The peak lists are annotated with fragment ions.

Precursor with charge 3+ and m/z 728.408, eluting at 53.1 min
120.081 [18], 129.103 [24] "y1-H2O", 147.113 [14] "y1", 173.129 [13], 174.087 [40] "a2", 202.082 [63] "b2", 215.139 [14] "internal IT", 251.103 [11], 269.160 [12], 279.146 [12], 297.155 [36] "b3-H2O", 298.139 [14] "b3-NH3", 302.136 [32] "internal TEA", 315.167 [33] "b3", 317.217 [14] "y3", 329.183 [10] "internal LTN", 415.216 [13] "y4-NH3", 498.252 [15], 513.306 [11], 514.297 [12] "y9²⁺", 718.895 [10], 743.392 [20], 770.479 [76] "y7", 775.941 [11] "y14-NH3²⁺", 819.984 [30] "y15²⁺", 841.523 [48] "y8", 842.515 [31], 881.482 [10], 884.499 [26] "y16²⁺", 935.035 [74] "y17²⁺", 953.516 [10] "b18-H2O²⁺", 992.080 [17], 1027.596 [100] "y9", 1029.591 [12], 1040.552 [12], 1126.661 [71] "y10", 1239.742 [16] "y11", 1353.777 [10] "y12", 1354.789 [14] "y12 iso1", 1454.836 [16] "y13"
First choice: NSITEALTNIVWAPLKDGLK - near certain
Elemental formula: C99H163N25O30
Monoisotopic mass: 2182.1998 Da
Bond coverage: 13 of 19
Species: Cellulophaga lytica
Neutral mass: 2182.202 Da

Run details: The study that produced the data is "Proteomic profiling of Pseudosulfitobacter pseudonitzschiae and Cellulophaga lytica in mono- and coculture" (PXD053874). The study's record names Cellulophaga lytica and Pseudosulfitobacter pseudonitzschiae. Experimental condition: material: cells from agar colonies; medium: RMAR agar (1.2% agar). Digestion was done with trypsin. Instrument: Orbitrap Exploris 480 (fragmentation by HCD).